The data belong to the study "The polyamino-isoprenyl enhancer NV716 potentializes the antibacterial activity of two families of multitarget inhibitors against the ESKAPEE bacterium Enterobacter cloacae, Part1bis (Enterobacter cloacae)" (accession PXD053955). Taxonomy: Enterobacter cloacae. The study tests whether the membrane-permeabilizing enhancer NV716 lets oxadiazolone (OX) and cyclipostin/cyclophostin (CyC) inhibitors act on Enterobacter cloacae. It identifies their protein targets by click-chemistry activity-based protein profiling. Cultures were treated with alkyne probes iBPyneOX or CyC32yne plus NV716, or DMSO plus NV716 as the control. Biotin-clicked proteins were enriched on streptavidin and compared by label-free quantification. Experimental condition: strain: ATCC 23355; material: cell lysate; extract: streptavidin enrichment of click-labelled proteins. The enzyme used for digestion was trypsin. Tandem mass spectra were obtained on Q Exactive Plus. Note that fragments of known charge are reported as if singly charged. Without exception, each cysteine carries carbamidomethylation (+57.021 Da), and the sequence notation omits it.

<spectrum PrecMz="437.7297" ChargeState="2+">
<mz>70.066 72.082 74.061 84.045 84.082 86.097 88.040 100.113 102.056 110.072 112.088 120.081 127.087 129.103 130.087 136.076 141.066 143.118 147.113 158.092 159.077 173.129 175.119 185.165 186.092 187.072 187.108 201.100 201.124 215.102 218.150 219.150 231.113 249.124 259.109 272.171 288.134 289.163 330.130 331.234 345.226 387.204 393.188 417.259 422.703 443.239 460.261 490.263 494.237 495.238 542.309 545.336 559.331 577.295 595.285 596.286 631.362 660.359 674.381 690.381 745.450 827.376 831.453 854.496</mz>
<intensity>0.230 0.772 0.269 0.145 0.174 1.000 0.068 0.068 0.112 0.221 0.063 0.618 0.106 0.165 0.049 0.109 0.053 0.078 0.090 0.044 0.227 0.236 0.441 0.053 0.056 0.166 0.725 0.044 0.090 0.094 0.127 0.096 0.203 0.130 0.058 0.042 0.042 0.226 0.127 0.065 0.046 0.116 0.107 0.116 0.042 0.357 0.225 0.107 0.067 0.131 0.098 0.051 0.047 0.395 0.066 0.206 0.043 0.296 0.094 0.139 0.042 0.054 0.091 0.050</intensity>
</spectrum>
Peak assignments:
ion	m/z
immonium V	72.082
immonium K-NH3	84.082
immonium L/I	86.097
a1	88.040
y1-H2O	129.103
y1-NH3	130.087
y1	147.113
a2	187.108
y2-NH3	201.124
b2	215.102
y2	218.150
b3	330.130
y3	331.234
y5	545.336
y6	660.359
Likeliest peptide: DVDDVLAK
Conf.: fairly confident, 95%
Modified residues: none
Chemical formula: C37H63N9O15
Monoisotopic mass: 873.4444 Da
Explained intensity: 37%
Bond coverage: 5 of 7
Measured neutral mass: 873.445 Da
Residues whose order the peaks leave open: D1-V2, D4-V5